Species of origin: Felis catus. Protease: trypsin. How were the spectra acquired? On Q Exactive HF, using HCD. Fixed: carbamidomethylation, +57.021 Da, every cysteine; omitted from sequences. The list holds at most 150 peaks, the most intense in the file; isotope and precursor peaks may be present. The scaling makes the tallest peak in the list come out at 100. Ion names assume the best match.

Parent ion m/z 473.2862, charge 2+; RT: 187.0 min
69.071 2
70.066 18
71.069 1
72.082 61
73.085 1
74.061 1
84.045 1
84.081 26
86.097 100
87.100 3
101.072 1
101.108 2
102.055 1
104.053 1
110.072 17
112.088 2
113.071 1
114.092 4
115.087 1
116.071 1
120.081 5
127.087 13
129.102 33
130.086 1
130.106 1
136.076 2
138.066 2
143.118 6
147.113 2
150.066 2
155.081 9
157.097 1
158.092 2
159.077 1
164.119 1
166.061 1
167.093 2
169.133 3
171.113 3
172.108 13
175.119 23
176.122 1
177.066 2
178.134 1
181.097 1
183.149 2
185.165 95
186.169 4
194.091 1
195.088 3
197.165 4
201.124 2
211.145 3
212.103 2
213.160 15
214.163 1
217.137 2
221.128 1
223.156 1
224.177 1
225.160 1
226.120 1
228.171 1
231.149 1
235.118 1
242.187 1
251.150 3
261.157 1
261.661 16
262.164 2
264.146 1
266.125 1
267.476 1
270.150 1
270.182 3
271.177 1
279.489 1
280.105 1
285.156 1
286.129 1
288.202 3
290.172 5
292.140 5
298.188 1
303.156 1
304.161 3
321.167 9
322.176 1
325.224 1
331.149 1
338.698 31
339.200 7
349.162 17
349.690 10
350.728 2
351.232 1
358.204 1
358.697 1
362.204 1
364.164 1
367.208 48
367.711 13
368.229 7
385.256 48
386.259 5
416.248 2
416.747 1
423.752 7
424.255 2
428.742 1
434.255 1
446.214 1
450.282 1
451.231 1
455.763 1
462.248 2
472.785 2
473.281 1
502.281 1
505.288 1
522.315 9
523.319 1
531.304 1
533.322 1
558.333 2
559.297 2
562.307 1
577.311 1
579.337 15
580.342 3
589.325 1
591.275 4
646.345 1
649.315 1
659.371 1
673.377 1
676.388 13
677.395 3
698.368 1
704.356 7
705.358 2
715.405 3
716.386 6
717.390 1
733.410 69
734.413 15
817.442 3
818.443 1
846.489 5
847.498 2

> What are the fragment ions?
P immonium (70.066) | P immonium iso1 (71.069) | V immonium (72.082) | V immonium iso1 (73.085) | L/I immonium (86.097) | L/I immonium iso1 (87.100) | H immonium (110.072) | R-NH3 immonium (112.088) | internal-GP-CO (127.087) | internal-IG-CO (143.118) | internal-GP (155.081) | y1-NH3 (158.092) | internal-GH-CO (167.093) | internal-IG (171.113) | y1 (175.119) | y1 iso1 (176.122) | internal-PI-CO (183.149) | a2 (185.165) | a2 iso1 (186.169) | internal-GH (195.088) | internal-PI (211.145) | internal-GPG (212.103) | b2 (213.160) | b2 iso1 (214.163) | internal-HP (235.118) | a3 (242.187) | y4²⁺ (261.661) | y4²⁺ iso1 (262.164) | b3 (270.182) | y2-NH3 (271.177) | y2 (288.202) | y5²⁺ (290.172) | internal-PGH (292.140) | y6²⁺ (338.698) | y6²⁺ iso1 (339.200) | internal-GPGH (349.162) | y7-NH3²⁺ (358.697) | y7²⁺ (367.208) | y7²⁺ iso1 (367.711) | y3-NH3 (368.229) | y3 (385.256) | y3 iso1 (386.259) | y8²⁺ (423.752) | y8²⁺ iso1 (424.255) | internal-PGHPI (502.281) | y4-NH3 (505.288) | y4 (522.315) | y4 iso1 (523.319) | y5-NH3 (562.307) | y5 (579.337) | y5 iso1 (580.342) | y6 (676.388) | y6 iso1 (677.395) | y7-NH3 (716.386) | y7-NH3 iso1 (717.390) | y7 (733.410) | y7 iso1 (734.413) | y8 (846.489) | y8 iso1 (847.498)

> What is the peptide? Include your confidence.
VIGPGHPIR [99%]

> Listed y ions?
y1, y2, y3, y4, y5, y6, y7 and y8.

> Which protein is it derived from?
Myelin-oligodendrocyte glycoprotein (MOG, A0ABI7XNG2), residues 32 to 40.